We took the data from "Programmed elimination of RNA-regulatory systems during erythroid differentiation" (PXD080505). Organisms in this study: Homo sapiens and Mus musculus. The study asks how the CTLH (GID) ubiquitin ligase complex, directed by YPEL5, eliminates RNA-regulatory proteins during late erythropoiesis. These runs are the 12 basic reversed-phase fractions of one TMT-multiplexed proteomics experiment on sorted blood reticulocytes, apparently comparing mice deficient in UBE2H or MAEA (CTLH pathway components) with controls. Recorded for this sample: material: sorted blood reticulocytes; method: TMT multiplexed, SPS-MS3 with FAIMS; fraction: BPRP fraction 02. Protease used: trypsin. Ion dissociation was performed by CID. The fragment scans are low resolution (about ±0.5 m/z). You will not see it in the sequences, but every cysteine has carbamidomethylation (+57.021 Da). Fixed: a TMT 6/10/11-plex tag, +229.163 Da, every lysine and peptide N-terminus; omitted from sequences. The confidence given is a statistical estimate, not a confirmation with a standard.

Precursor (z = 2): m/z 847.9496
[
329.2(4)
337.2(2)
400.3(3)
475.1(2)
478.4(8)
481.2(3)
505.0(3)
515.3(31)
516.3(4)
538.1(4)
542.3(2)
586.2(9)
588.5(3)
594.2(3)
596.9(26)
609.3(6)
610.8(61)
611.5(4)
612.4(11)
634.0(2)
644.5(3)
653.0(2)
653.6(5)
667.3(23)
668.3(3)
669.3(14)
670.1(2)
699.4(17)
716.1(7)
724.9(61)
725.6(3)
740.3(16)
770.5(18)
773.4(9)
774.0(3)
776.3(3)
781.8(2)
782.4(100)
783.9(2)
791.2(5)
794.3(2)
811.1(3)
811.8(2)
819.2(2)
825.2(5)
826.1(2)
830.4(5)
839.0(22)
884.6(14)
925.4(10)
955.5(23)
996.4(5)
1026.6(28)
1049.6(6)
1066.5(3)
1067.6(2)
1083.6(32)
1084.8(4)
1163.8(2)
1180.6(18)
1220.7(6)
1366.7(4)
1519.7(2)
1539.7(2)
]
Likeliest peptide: VADALANAAGHLDDL
Conf.: 99%
Other contenders: none close
Modifications: only the fixed ones
Chemical formula: C70[13C]4H120N19[15N]O25
Calculated mass: 1693.8838 Da
Bonds covered: 14 of 14
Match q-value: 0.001
Order not shown by the fragments: none
Ions assigned: b14 2+ = 782.4, b11 2+ = 610.8, b13 2+ = 724.9, b10 = 1083.6, b3 = 515.3, b9 = 1026.6, b12 2+ = 667.3, b8 = 955.5, parent-H2O 2+ = 839.0, y12 = 1180.6, b6 = 770.5, b5 = 699.4, y7 = 740.3, b7 = 884.6, y6 = 669.3, y5 = 612.4, y9 = 925.4, b14-H2O 2+ = 773.4, b4 = 586.2, b11 = 1220.7, y10 = 996.4, b1 = 329.2, y14 = 1366.7, b3 M+1 = 516.3, y5-H2O = 594.2, b10-NH3 = 1066.5, b2 = 400.3, y6 M+1 = 670.1, b10-NH3 M+1 = 1067.6